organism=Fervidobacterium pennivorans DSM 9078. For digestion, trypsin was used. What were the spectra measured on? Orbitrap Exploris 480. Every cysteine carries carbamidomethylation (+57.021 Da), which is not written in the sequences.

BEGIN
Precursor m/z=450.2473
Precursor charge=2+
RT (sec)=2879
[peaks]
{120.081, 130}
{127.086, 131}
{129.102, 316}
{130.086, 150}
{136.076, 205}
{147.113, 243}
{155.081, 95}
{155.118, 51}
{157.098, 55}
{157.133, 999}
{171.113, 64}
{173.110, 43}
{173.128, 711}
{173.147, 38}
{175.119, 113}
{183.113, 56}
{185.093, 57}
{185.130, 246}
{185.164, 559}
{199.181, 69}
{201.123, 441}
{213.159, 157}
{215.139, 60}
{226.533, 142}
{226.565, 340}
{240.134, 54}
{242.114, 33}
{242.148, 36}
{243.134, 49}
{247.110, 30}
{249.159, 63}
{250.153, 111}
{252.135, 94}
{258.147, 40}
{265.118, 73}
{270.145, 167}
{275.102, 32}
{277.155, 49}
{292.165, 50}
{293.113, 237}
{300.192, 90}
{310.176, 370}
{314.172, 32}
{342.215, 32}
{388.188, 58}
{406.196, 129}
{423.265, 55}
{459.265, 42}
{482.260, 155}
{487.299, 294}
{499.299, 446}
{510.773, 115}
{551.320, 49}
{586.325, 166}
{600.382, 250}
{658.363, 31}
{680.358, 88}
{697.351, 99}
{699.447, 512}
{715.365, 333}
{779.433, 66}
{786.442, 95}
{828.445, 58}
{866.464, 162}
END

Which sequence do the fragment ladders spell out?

The precursor has m/z 450.2473 and charge 2+, which gives a neutral mass of 898.480 Da.

The y ladder begins at 19.018 (water plus a proton) and is read from the C-terminus:
y1 147.113: +128.095 = K
y2 310.176: +163.063 = Y
y3 423.265: +113.089 = L/I
y4 586.325: +163.060 = Y
y5 715.365: +129.040 = E
y6 828.445: +113.080 = L/I
MH+ - last y ion: 71.04 = A

Here is the b series, read from the N-terminus and starting from a proton (1.007):
b2 185.130: +184.123 = possibly A + L/I (order not shown)
b3 314.172: +129.042 = E

With a calculated mass of 898.480 Da, ALEYLYK is the matched peptide. Caveat: nothing in these steps tells L from I.

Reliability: 0.99
What each peak is: 147.113 is y1, 310.176 is y2, 423.265 is y3, 586.325 is y4, 715.365 is y5, 828.445 is y6, 185.130 is b2, 314.172 is b3, 129.102 is y1-H2O, 130.086 is y1-NH3, 292.165 is y2-H2O, 697.351 is y5-H2O, 157.133 is a2, 388.188 is internal-LEY-H2O, 406.196 is internal-LEY, 136.076 is imm Y
Another precursor seems to contribute: VILGPSVEKFEK (3+, m/z 449.26): 213.159 is b2, 551.320 is y4, 680.358 is y5, 779.433 is y6, 866.464 is y7